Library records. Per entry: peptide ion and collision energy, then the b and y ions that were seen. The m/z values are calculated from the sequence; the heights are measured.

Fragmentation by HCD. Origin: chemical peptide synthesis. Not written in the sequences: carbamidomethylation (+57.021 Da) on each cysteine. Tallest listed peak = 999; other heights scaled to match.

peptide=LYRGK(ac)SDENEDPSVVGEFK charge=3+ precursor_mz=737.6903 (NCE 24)
147.11 30 y1
294.18 80 y2
431.74 579 y8^2
480.25 190 y4
489.25 60 y9^2
496.25 70 b8^2
553.27 190 b9^2
553.77 80 y10^2
579.31 170 y5
610.79 20 y11^2
617.79 260 b10^2
660.38 90 b5
675.30 549 b11^2
678.38 70 y6
747.41 80 b6
765.41 130 y7
767.34 30 b13^2
816.88 30 b14^2
862.47 999 y8
967.96 30 y17^2
977.49 310 y9
991.48 170 b8
1105.53 40 b9
1106.54 130 y10
1220.58 30 y11
1234.57 70 b10
1349.60 230 b11

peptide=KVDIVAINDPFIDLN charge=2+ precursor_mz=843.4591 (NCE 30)
133.06 699 y1
246.14 450 y2
343.20 140 b3
361.17 180 y3
456.28 240 b4
474.26 170 y4
484.77 100 b9^2
533.30 380 b10^2
555.35 549 b5
626.39 470 b6
718.38 370 y6
739.47 709 b7
853.51 220 b8
968.54 999 b9
1212.66 659 b11
1325.75 220 b12
1440.77 430 b13

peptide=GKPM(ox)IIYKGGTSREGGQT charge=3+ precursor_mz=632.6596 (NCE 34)
120.07 220 y1
186.12 470 b2
283.18 10 b3
410.23 30 b7^2
430.21 30 b4
539.27 160 y11^2
543.30 70 b5
620.80 100 y12^2
647.31 30 y6
656.38 90 b6
677.34 100 y13^2
733.88 190 y14^2
767.91 10 b14^2
807.40 130 y15^2
819.44 70 b7
824.93 130 b16^2
835.39 80 y8
855.93 440 y16^2
888.96 40 b17^2
892.41 200 y9
949.43 999 y10
1077.53 290 y11
1240.59 300 y12
1353.68 110 y13
1466.76 50 y14

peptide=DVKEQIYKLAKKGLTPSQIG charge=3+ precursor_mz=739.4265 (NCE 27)
189.12 342 y2
215.10 57 b2
317.18 57 y3
343.20 29 b3
404.21 14 y4
472.24 86 b4
501.27 200 y5
559.32 57 b9^2
594.83 43 b10^2
600.30 71 b5
602.31 71 y6
713.38 86 b6
722.93 86 b12^2
751.44 86 b13^2
752.45 29 y14^2
807.98 128 b14^2
808.99 29 y15^2
858.51 428 b15^2
873.02 43 y16^2
876.45 71 b7
900.51 100 y9
937.54 185 y17^2
950.55 143 b17^2
1001.59 157 y18^2
1004.54 43 b8
1014.58 999 b18^2
1099.65 29 y11
1117.63 29 b9
1188.66 43 b10